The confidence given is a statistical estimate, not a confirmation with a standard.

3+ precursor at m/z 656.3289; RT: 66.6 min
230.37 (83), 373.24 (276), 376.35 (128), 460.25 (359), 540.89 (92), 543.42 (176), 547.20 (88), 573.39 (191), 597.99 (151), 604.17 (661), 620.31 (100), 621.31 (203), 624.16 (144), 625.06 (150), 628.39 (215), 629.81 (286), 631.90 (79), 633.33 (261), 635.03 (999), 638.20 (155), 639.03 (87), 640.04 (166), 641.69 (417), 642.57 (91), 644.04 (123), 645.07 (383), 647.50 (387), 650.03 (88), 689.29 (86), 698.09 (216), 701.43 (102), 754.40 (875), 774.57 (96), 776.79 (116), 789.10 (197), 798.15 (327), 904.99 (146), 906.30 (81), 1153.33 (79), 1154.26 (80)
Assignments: 373.24 is y3 +PTR, 460.25 is y4 +S, 573.39 is y5 +L, 701.43 is y6 +Q, 774.57 is b5, 698.09 is b10(2+), 754.40 is b11(2+) +L, 798.15 is b12(2+) +S, 645.07 is y11-H2O(2+), 625.06 is b9-H2O(2+), 789.10 is b12-H2O(2+)
Candidates:
1. [TMT6plex]-AISC[Carbamidomethyl]LNC[Carbamidomethyl]M[Oxidation]AQLSPTR - 90%
Mods: a TMT 6/10/11-plex tag on the N-terminus, carbamidomethylation on C4, carbamidomethylation on C7 and oxidation on M8; Error: +0.6 ppm; Backbone bonds with an ion: 5 of 14; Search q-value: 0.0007; Source protein: Wolframin (WFS1, O76024); Protein's organism: Homo sapiens; Neutral mass: 1965.965 Da; Order taken from the database: A1-L5, N6-A9, P13-R15

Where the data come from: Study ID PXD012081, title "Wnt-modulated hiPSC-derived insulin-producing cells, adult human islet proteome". organism=Homo sapiens. Experimental condition: run type: fraction series; material: hiPSC-derived pancreatic endocrine cells and adult pancreatic islets (mixed in TMT pool); extract: basic pH reversed-phase peptide fraction. Proteolytic enzyme: trypsin. Tandem mass spectra were obtained on Orbitrap Fusion by means of CID fragmentation. Fragment tolerance: 0.5 m/z.